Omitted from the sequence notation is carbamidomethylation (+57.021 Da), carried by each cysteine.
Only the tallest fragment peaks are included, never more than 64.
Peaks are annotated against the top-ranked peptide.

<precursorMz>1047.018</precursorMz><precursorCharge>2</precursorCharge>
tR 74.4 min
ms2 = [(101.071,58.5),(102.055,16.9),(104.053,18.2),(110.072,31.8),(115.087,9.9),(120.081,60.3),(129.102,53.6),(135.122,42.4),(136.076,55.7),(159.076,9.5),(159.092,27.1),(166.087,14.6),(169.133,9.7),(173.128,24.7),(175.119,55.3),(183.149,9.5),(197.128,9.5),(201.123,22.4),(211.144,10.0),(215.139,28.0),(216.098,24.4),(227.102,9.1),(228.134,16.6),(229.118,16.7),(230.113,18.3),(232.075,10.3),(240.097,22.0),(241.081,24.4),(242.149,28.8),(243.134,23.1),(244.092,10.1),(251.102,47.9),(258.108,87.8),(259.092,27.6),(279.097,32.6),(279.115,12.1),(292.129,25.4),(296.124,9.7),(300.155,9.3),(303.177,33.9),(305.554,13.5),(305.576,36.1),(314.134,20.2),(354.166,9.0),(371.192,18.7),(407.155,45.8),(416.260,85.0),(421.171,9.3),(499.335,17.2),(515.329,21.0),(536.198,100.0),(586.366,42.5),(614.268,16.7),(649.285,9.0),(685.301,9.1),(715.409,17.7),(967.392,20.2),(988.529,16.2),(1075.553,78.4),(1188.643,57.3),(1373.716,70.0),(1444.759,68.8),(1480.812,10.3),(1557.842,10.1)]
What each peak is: 175.119 = y1, 303.177 = y2, 416.260 = y3, 515.329 = y4, 586.366 = y5, 715.409 = y6, 988.529 = y8, 1075.553 = y9, 1188.643 = y10, 1373.716 = y12, 1444.759 = y13, 1557.842 = y14, 279.097 = b2, 407.155 = b3, 536.198 = b4, 649.285 = b5, 251.102 = a2, 173.128 = internal LS-CO, 201.123 = internal LS, 215.139 = internal EI-CO, 230.113 = internal QE-CO, 240.097 = internal QE-H2O, 242.149 = internal QL, 243.134 = internal EI, 258.108 = internal QE, 292.129 = internal YQ, 300.155 = internal EAV, 371.192 = internal QEI, 421.171 = internal YQE, 101.071 = immonium Q, 102.055 = immonium E, 136.076 = immonium Y
Top hit: DYQEIAGQLSCLEAVLQR
Conf.: 0.99
Modifications: only the fixed ones
Elemental formula: C89H145N25O31S
Monoisotopic mass: 2092.0259 Da
Share of listed intensity explained: 67%
Cleavages seen: 14 of 17
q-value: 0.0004
Protein: Protein PML (Pml, Q60953)
Location: 312-329
Protein's organism: Mus musculus
Stretches of unproven order: D1-Y2, G7-Q8, C11-L12

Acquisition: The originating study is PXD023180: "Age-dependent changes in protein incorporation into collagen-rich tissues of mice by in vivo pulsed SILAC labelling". Sample source (organism): Mus musculus. Conditions of this sample: treatment: pulsed SILAC heavy lysine diet. The sample was digested using trypsin. Fragmentation method: HCD.